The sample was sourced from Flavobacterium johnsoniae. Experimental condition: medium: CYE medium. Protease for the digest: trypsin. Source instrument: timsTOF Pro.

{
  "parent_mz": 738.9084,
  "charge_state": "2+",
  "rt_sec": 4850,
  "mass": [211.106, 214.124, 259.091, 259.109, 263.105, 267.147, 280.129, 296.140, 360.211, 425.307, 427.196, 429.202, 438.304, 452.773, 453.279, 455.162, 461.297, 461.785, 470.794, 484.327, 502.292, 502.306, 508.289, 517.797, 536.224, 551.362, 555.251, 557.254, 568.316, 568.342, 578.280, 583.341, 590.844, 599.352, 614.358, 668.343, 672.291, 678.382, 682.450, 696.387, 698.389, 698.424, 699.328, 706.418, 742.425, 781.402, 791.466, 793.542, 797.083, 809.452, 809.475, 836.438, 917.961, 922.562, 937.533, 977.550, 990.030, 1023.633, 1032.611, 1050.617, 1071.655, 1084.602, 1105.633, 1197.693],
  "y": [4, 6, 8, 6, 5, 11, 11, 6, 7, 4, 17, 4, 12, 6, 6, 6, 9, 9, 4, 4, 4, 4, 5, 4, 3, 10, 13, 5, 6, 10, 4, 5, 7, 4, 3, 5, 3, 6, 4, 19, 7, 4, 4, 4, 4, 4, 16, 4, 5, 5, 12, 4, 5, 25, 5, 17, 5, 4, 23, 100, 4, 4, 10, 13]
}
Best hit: EELKPVLLQFFN (0.99)
Modified residues: none; Formula: C71H109N15O19; Precursor mass error: -0.1 ppm; Share of listed intensity explained: 63%; From protein: Peptidase family S33 (Fjoh_0693, A5FM35); Residues: 247-258; Taxon: Flavobacterium johnsoniae; Observed mass: 1475.802 Da; Order not shown by the fragments: P5-V6, F11-N12
Peak identities: 259.091 [b(2)], 263.105 [y(2)-NH3], 280.129 [y(2)], 427.196 [y(3)], 438.304 [int LKPV], 452.773 [b(8)-H2O^2+], 453.279 [b(8)-NH3^2+], 461.785 [b(8)^2+], 502.306 [int LLQF], 555.251 [y(4)], 590.844 [b(10)-NH3^2+], 599.352 [b(10)^2+], 668.343 [y(5)], 678.382 [b(6)-H2O], 696.387 [b(6)], 698.424 [int PVLLQF], 791.466 [b(7)-H2O], 809.475 [b(7)], 922.562 [b(8)], 977.550 [y(8)], 1032.611 [b(9)-H2O], 1050.617 [b(9)], 1105.633 [y(9)], 1197.693 [b(10)]